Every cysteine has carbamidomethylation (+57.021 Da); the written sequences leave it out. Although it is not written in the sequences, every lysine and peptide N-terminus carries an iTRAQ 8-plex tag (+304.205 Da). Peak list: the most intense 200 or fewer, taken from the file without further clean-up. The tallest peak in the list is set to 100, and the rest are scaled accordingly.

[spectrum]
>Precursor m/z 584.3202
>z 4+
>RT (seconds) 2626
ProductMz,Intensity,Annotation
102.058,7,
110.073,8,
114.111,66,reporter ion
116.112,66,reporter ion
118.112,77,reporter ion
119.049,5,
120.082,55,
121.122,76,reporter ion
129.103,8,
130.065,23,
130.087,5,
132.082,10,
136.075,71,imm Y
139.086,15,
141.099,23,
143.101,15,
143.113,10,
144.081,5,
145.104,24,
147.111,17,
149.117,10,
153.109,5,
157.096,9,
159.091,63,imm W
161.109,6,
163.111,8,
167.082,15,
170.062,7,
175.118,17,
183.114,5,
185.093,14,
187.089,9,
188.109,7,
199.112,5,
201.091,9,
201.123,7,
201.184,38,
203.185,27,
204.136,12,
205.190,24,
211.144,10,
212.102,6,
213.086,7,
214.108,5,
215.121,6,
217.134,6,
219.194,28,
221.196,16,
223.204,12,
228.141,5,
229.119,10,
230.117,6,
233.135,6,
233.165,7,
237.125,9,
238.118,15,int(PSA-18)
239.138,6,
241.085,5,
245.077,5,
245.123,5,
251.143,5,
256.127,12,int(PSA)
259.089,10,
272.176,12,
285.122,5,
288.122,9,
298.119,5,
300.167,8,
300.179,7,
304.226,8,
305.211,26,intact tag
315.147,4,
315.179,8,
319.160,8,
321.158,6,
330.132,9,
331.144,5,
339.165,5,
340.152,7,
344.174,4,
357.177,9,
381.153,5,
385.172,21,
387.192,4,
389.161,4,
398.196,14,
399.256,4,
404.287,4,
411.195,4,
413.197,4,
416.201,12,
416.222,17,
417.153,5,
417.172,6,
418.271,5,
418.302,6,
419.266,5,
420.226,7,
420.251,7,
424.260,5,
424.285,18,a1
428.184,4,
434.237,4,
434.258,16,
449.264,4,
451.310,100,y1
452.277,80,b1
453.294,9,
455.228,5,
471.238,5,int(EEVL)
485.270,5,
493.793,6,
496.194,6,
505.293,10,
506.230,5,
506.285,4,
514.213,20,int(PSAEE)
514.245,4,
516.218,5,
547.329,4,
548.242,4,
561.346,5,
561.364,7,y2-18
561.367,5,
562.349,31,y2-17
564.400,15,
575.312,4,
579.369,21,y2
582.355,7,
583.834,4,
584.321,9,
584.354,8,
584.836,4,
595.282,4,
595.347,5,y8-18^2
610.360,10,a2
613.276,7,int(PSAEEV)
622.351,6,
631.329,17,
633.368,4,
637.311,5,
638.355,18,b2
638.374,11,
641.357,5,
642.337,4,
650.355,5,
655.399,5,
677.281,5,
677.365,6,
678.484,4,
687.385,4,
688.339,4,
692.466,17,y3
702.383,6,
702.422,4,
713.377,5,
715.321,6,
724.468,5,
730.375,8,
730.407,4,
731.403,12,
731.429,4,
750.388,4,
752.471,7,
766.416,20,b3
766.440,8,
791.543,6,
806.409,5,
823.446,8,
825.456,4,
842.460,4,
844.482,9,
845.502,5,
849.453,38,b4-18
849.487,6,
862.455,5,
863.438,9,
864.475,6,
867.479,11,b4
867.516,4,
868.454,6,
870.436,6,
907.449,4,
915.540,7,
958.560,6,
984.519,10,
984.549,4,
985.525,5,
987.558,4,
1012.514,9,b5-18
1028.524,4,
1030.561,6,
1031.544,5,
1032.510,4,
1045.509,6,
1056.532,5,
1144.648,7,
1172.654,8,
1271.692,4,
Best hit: FWQTYPSAEEVLQK [99%]
PTMs: only the fixed ones | Molecular formula: C95[13C]14H164N24[15N]2O30 | Theoretical neutral mass: 2333.2517 Da | Share of listed intensity explained: 39% | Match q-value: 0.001 | Source protein: Ubiquitin-activating enzyme E1 C-terminal domain-containing protein (UBA6, A0ABI7XLC8) | Protein positions: 659-672 | Residues the ladder does not order: Y5-V11

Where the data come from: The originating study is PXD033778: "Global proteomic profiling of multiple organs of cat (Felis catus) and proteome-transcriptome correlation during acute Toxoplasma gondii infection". Biological source: Felis catus. Experimental condition: time: 7 days post-infection. The proteins had been digested by trypsin. What were the spectra measured on? TripleTOF 5600.